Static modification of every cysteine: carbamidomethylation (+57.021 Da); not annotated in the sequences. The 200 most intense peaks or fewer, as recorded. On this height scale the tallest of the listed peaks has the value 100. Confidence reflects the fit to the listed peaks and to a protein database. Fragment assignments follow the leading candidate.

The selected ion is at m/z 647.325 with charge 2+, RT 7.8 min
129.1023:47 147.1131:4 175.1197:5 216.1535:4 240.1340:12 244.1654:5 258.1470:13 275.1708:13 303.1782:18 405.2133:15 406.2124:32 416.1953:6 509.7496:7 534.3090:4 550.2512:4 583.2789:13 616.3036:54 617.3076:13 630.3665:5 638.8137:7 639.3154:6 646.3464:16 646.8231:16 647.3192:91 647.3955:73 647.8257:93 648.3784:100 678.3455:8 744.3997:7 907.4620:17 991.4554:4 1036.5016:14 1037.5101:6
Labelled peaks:
175.1197  y1
303.1782  y2
616.3036  y5
744.3997  y6
907.4620  y7
1036.5016  y8
583.2789  y9^2
258.1470  b2
550.2512  b4
678.3455  b5
509.7496  y8-18^2
240.1340  b2-18
638.8137  precursor-17^2
617.3076  y5 13C
639.3154  precursor-17^2 13C
1037.5101  y8 13C
Suggested sequence: KEEYKPSEQR, 99%
Explained intensity: 28%
Backbone bonds with an ion: 7 of 9
Species: Nasonia vitripennis

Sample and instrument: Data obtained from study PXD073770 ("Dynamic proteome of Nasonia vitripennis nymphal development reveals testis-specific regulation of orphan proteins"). Source species: Nasonia vitripennis. The sample was digested using trypsin. The mass spectrometer was Q Exactive HF.